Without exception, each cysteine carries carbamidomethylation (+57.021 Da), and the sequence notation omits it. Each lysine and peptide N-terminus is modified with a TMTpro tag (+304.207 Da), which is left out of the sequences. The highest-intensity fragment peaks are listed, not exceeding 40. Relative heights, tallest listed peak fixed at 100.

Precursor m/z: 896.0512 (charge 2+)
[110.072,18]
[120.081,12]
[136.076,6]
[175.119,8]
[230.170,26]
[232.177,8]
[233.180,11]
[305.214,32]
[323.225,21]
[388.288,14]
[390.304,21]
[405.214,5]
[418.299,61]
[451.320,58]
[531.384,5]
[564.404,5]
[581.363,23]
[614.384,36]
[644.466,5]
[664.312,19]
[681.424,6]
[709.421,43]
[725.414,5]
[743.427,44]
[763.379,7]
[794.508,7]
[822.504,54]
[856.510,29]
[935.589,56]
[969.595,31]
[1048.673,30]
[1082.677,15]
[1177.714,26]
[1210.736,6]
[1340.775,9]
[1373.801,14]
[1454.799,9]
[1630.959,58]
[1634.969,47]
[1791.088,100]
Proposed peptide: LYQLLIEYK
Reliability: firm
Modifications: only the fixed ones; Molecular formula: C74[13C]14H141N13[15N]4O21; Calculated mass: 1790.0839 Da; Share of listed intensity explained: 72%; Cleavages seen: 8 of 8; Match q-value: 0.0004; Observed mass: 1790.088 Da
Labelled peaks:
[110.072,18] = unassigned
[120.081,12] = unassigned
[136.076,6] = Imm-Y
[175.119,8] = unassigned
[230.170,26] = unassigned
[232.177,8] = unassigned
[233.180,11] = unassigned
[305.214,32] = tag ion
[323.225,21] = unassigned
[388.288,14] = unassigned
[390.304,21] = a1
[405.214,5] = int(YQL)
[418.299,61] = b1
[451.320,58] = y1
[531.384,5] = unassigned
[564.404,5] = unassigned
[581.363,23] = b2
[614.384,36] = y2
[644.466,5] = unassigned
[664.312,19] = unassigned
[681.424,6] = a3
[709.421,43] = b3
[725.414,5] = y3-H2O
[743.427,44] = y3
[763.379,7] = unassigned
[794.508,7] = a4
[822.504,54] = b4
[856.510,29] = y4
[935.589,56] = b5
[969.595,31] = y5
[1048.673,30] = b6
[1082.677,15] = y6
[1177.714,26] = b7
[1210.736,6] = y7
[1340.775,9] = b8
[1373.801,14] = y8
[1454.799,9] = unassigned
[1630.959,58] = unassigned
[1634.969,47] = unassigned
[1791.088,100] = prec

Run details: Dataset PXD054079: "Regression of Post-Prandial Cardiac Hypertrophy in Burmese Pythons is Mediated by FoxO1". The sample analysed here came from Python bivittatus. The study asks how post-prandial cardiac hypertrophy in Burmese pythons regresses during fasting after a meal. Python ventricular tissue from several feeding timepoints (2 pythons per timepoint, 2 preparations per ventricle) was profiled by TMT-based proteomics alongside transcriptomics, and FoxO1 function was tested in cultured cardiomyocytes treated with post-fed python plasma. Sample conditions: material: heart ventricle tissue; mixed: pooled feeding timepoints (TMT multiplex). Digested with trypsin. The instrument in this experiment was Q Exactive HF-X. The peak lists were processed by MaxQuant, which moves fragments of known charge to their 1+ m/z.